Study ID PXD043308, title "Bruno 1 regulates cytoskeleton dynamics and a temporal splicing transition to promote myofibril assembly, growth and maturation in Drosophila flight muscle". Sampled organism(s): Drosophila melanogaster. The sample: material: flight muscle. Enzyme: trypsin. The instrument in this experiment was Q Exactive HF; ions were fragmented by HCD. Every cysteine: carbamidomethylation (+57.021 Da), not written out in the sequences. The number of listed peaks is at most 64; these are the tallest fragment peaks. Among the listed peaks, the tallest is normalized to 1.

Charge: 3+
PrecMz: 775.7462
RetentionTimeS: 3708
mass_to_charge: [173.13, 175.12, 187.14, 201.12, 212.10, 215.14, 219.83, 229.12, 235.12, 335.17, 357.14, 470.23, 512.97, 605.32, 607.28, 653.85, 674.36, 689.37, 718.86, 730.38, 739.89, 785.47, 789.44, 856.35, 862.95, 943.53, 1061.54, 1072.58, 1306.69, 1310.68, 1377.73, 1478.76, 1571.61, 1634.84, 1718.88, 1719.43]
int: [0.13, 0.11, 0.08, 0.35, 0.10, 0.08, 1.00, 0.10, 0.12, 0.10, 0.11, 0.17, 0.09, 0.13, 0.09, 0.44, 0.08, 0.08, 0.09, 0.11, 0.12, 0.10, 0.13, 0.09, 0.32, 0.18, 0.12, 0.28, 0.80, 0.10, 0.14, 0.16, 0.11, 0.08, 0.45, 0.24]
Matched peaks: 173.13 (a2), 175.12 (y1), 187.14 (int(TI-CO)), 201.12 (b2), 215.14 (int(TI)), 235.12 (int(PH)), 470.23 (b5-H2O), 605.32 (y12++), 653.85 (y13++), 689.37 (y14++), 730.38 (b7-H2O), 739.89 (y15++), 785.47 (y8), 862.95 (y17++), 943.53 (y10), 1072.58 (y11), 1306.69 (y13), 1377.73 (y14), 1478.76 (y15)
Top candidate: ISADTIFVTAPHEASGGIIGVNR (90%)
Chemical formula: C102H165N29O33; Calculated mass: 2324.2125 Da; Share of listed intensity explained: 56%; Protein match: Clathrin heavy chain (Chc, P29742); Protein positions: 298-320; Neutral mass: 2324.217 Da; Order not fixed by the main ion series: I1-S2, A3-I6, F7-V8, A14-S15, G16-N22